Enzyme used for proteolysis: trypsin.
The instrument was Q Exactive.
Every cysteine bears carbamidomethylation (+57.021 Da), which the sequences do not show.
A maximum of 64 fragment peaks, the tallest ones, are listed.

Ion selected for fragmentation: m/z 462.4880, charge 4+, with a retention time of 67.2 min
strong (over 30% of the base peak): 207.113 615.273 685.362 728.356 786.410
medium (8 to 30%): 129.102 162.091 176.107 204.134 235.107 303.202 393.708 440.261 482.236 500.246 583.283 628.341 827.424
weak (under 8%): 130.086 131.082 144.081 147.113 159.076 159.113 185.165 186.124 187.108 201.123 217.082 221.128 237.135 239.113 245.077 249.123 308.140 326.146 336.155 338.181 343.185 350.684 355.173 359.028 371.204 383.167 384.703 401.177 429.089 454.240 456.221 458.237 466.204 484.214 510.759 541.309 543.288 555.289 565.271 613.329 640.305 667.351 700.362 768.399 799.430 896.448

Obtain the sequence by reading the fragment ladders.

The neutral mass is 1845.923 Da for the 4+ precursor at m/z 462.4880.

y ladder, starting at 19.018 for water plus a proton, read from the C-terminus:
y1 147.113: +128.095 = K
y2 204.134: +57.021 = G
y3 303.202: +99.068 = V
y4 440.261: +137.059 = H
y5 541.309: +101.048 = T
y6 628.341: +87.032 = S
y7 685.362: +57.021 = G
y8 786.410: +101.048 = T
Remaining mass between the last y ion and MH+: 1060.52 = a stretch of undetermined residues

In the b series, reading runs from the N-terminus and begins at a proton (1.007):
b2 245.077: +244.070 = possibly D + E, or M(+15.99) + P
b3 401.177: +156.100 = R
b4 500.246: +99.069 = V
b5 615.273: +115.027 = D
b6 728.356: +113.083 = L/I
b7 827.424: +99.068 = V

Joining the ladders at b 827.424 and y 786.410: 234.10 = possibly A + Y, or F + S, or H + P

Result: [244.070]RVDLV[234.10]TGSTHVGK, incomplete where a mass is shown. Leu and Ile weigh the same, so both are written L.

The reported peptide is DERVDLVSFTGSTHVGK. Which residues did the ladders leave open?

244.070 Da is DE, whose residues add up to 244.070.
234.10 Da is SF, whose residues add up to 234.100.
The whole peptide comes to 1845.922 Da, against 1845.923 measured.

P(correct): 99%
Peak assignments: b5 (615.273), int SF-CO (207.113), b6 (728.356), y8 (786.410), y7 (685.362), b4 (500.246), int SF (235.107), y2 (204.134), b7 (827.424), y1-H2O (129.102), y8++ (393.708), y3 (303.202), b4-H2O (482.236), y6 (628.341), y4 (440.261), int FT-CO (221.128), b3-H2O (383.167), b3 (401.177), y5 (541.309), y1 (147.113), y7++ (343.185), y8-H2O++ (384.703), a6 (700.362), a7 (799.430), y8-H2O (768.399), y2-NH3 (187.108), int HV (237.135), int FT (249.123), y1-NH3 (130.086), int RVD (371.204), int TG (159.076), b8-H2O (896.448), a2 (217.082), b5++ (308.140), int STH (326.146), int TH (239.113), y2-H2O (186.124), int SFT (336.155), b2 (245.077), y10++ (510.759), int TG-CO (131.082), y7-H2O (667.351), int THV (338.181)